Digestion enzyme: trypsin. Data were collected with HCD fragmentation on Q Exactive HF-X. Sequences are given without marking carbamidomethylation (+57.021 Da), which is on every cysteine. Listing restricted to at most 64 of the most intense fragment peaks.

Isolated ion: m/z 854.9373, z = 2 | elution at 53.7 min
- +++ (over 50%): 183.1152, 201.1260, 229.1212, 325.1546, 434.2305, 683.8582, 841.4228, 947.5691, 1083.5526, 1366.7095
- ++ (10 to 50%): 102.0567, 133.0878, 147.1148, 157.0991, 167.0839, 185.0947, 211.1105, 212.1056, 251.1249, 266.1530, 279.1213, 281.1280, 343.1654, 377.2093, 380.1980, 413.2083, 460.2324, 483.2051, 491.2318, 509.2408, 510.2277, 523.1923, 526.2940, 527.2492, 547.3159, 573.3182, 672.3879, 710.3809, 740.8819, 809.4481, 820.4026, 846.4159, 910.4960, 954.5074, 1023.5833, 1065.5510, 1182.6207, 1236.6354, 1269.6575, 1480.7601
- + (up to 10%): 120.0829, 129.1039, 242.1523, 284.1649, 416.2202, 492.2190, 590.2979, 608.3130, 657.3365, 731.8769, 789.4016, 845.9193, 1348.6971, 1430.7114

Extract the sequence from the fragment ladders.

At charge 2+, a precursor m/z of 854.9373 gives a neutral mass of 1707.860 Da.

y fragments, read from the C-terminus, starting with one water and one proton (19.018):
y1 147.1148: +128.0970 = K
y3 377.2093: +230.0945 = perhaps E + T, or M + V (order unknown)
y4 434.2305: +57.0212 = G
y5 547.3159: +113.0854 = L/I
y6 710.3809: +163.0650 = Y
y7 841.4228: +131.0419 = M
y8 954.5074: +113.0846 = L/I
y9 1083.5526: +129.0452 = E
y10 1182.6207: +99.0681 = V
y11 1269.6575: +87.0368 = S
y12 1366.7095: +97.0520 = P
y13 1480.7601: +114.0506 = N
Subtracting the last y ion from MH+: 228.11 = perhaps D + L/I, or E + V, or M + P (order unknown)

b series read N-terminus first; origin at a proton (1.007):
b2 229.1212: +228.1139 = perhaps D + L/I, or E + V (order unknown)
b3 343.1654: +114.0442 = N
b5 527.2492: +184.0838 = perhaps P + S (order unknown)

The steps fix [228.1139 Da]NPSVELMYLG[230.0945 Da]K, where a mass stands for residues that they leave open. Leu and Ile weigh the same, so both are written L.

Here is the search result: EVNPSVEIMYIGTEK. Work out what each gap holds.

228.1139 = EV (calculated 228.111)
230.0945 = TE (calculated 230.090)
Total: 1707.839 Da calculated, 1707.860 Da from the precursor.

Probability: 0.99
Peak labels: 1083.5526 [y9], 1366.7095 [y12], 201.1260 [a2], 325.1546 [b3-H2O], 841.4228 [y7], 683.8582 [y12++], 434.2305 [y4], 229.1212 [b2], 211.1105 [b2-H2O], 710.3809 [y6], 954.5074 [y8], 1182.6207 [y10], 343.1654 [b3], 547.3159 [y5], 1269.6575 [y11], 413.2083 [internal PSVE], 212.1056 [internal NP], 185.0947 [internal PS], 102.0567 [a1], 509.2408 [b5-H2O], 266.1530 [internal PSV-H2O], 527.2492 [b5], 147.1148 [y1], 1480.7601 [y13], 157.0991 [internal PS-CO], 526.2940 [internal PSVEI], 1065.5510 [y9-H2O], 167.0839 [internal PS-H2O], 377.2093 [y3], 510.2277 [b5-NH3], 846.4159 [parent-NH3++], 740.8819 [y13++], 416.2202 [y4-H2O], 129.1039 [y1-H2O], 731.8769 [y13-H2O++], 608.3130 [b6-H2O], 284.1649 [internal PSV], 657.3365 [internal PSVEIM], 1348.6971 [y12-H2O]
Likely also present: MFEDYLTHVIGNNR (2+, m/z 854.92): 279.1213 [b2], 460.2324 [y4], 523.1923 [b4], 573.3182 [y5], 672.3879 [y6], 809.4481 [y7], 910.4960 [y8], 1023.5833 [y9], 1430.7114 [y12]